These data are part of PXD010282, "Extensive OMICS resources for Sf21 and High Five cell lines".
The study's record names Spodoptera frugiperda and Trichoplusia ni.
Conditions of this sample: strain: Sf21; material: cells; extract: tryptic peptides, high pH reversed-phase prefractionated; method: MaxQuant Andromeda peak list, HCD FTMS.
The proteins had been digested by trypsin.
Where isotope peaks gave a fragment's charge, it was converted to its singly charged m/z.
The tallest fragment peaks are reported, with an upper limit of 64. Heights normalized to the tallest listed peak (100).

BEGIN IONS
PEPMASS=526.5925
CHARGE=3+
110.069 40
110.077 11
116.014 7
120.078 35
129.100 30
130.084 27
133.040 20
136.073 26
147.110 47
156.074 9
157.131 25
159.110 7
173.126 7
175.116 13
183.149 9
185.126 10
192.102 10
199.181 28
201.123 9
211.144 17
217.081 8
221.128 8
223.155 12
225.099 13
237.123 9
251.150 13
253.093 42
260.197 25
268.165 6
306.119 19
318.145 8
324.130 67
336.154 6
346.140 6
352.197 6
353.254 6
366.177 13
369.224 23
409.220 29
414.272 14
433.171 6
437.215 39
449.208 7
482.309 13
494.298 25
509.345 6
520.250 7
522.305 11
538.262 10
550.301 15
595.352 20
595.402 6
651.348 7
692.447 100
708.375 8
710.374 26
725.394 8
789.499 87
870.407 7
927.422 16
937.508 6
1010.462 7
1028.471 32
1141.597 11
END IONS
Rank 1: LADHITGC(cam)DTFSLK (confident, 99%)
Mods: carbamidomethylation on C8 | Formula: C68H108N18O23S | Theoretical neutral mass: 1576.7555 Da | Mass error: +0.1 ppm | Backbone bonds with an ion: 10 of 13 | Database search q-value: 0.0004 | Neutral mass: 1576.756 Da | Residues whose order the peaks leave open: L1-A2, D3-H4, F11-S12
Fragment annotation: immonium H = 110.069; immonium F = 120.078; y1+ = 147.110; a2+ = 157.131; b2+ = 185.126; y2+ = 260.197; int TFS-H2O = 318.145; int ADH = 324.130; int TFS = 336.154; int HIT = 352.197; int DHI = 366.177; a4+ = 409.220; b4+ = 437.215; y4+ = 494.298; a5+ = 522.305; b5+ = 550.301; y5+ = 595.352; b6+ = 651.348; b7+ = 708.375; y6+ = 710.374; y7+ = 870.407; y8+ = 927.422; y9-H2O+ = 1010.462; y9+ = 1028.471